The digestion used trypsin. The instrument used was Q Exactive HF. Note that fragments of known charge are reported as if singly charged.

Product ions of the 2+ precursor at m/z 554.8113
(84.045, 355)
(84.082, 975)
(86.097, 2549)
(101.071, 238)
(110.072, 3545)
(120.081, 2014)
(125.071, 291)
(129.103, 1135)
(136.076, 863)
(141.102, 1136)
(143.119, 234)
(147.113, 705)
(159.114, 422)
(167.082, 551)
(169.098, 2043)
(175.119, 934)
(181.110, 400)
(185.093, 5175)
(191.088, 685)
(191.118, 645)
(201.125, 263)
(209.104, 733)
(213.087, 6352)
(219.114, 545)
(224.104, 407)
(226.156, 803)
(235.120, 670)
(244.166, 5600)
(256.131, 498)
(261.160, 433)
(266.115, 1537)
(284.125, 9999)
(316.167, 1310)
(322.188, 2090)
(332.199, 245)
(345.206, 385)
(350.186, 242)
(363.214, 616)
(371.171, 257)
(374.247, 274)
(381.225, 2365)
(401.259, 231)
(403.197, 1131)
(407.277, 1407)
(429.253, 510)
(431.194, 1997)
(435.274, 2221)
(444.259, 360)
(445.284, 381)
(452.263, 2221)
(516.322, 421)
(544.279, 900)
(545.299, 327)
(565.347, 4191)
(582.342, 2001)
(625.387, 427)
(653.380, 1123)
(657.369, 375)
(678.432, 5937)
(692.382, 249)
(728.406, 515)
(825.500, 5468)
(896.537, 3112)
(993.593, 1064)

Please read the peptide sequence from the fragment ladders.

Since the precursor at m/z 554.8113 has charge 2+, its neutral mass is 1107.608 Da.

From a start of water plus a proton (19.018), the y ions read from the C-terminal end:
y1 147.113: +128.095 = K
y2 244.166: +97.053 = P
y3 381.225: +137.059 = H
y4 452.263: +71.038 = A
y5 565.347: +113.084 = L/I
y6 678.432: +113.085 = L/I
y7 825.500: +147.068 = F
y8 896.537: +71.037 = A
y9 993.593: +97.056 = P
Between the last y ion and the whole peptide (MH+): 115.02 = D

b series, read from the N-terminus, starting from a proton (1.007):
b2 213.087: +212.080 = possibly D + P
b3 284.125: +71.038 = A
b4 431.194: +147.069 = F
b5 544.279: +113.085 = L/I
b6 657.369: +113.090 = L/I
b7 728.406: +71.037 = A
What remains between the final b ion and the whole peptide (MH+, less water)? 362.20 = an unresolved gap

The sequence assigned to this spectrum is DPAFLLAHPK, and its computed mass is 1107.608 Da. Note that the steps do not separate L from I.

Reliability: 99%
Labelled peaks:
m/z 84.082: imm. K-NH3
m/z 86.097: imm. L/I
m/z 110.072: imm. H
m/z 120.081: imm. F
m/z 129.103: y1-H2O
m/z 141.102: internal PA-CO
m/z 147.113: y1
m/z 169.098: internal PA
m/z 181.110: internal AH-CO
m/z 185.093: a2
m/z 191.118: internal AF-CO
m/z 209.104: internal AH
m/z 213.087: b2
m/z 219.114: internal AF
m/z 226.156: y2-H2O
m/z 235.120: internal HP
m/z 244.166: y2
m/z 256.131: a3
m/z 261.160: internal FL
m/z 266.115: b3-H2O
m/z 284.125: b3
m/z 316.167: internal PAF
m/z 322.188: internal LAH
m/z 332.199: internal AFL
m/z 363.214: y3-H2O
m/z 374.247: internal FLL
m/z 381.225: y3
m/z 403.197: a4
m/z 429.253: internal PAFL
m/z 431.194: b4
m/z 435.274: internal LLAH
m/z 445.284: internal AFLL
m/z 452.263: y4
m/z 544.279: b5
m/z 565.347: y5
m/z 657.369: b6
m/z 678.432: y6
m/z 728.406: b7
m/z 825.500: y7
m/z 896.537: y8
m/z 993.593: y9